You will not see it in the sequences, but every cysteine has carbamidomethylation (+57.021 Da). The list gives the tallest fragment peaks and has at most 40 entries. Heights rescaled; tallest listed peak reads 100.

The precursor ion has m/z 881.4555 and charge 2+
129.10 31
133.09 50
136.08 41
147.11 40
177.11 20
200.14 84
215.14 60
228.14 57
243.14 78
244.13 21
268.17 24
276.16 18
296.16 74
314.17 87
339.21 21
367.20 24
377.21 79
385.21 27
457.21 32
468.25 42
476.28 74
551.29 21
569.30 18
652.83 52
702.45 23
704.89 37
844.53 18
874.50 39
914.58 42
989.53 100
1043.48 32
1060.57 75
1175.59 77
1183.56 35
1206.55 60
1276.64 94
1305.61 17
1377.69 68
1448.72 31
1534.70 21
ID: ELAATTDAN[+0.9840]GDLIVTEK
Conf.: confident, 99%
Chemical formula: C74H124N18O31
Calculated monoisotopic mass: 1760.8680 Da
Bonds covered: 13 of 16
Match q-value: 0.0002
From protein: ATP-dependent Clp protease ATP-binding subunit (RAK27_07460, A0AAW9K242)
Measured neutral mass: 1760.896 Da
Peak identities:
| m/z | ion |
|---|---|
| 147.11 | y1 |
| 276.16 | y2 |
| 377.21 | y3 |
| 476.28 | y4 |
| 702.45 | y6 |
| 874.50 | y8 |
| 989.53 | y9 |
| 1060.57 | y10 |
| 1175.59 | y11 |
| 1276.64 | y12 |
| 1377.69 | y13 |
| 1448.72 | y14 |
| 243.14 | b2 |
| 314.17 | b3 |
| 385.21 | b4 |
| 129.10 | y1-18 |
| 296.16 | b3-18 |
| 367.20 | b4-18 |
| 468.25 | b5-18 |
| 569.30 | b6-18 |
| 215.14 | a2 |
| 244.13 | internal AAT |

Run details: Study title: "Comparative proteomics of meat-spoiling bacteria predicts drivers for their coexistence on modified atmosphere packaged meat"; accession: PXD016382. Conditions of this sample: material: bacterial cells; medium: meat simulation medium; time: exponential growth phase. Enzyme: trypsin. Measured on Q Exactive HF-X (HCD).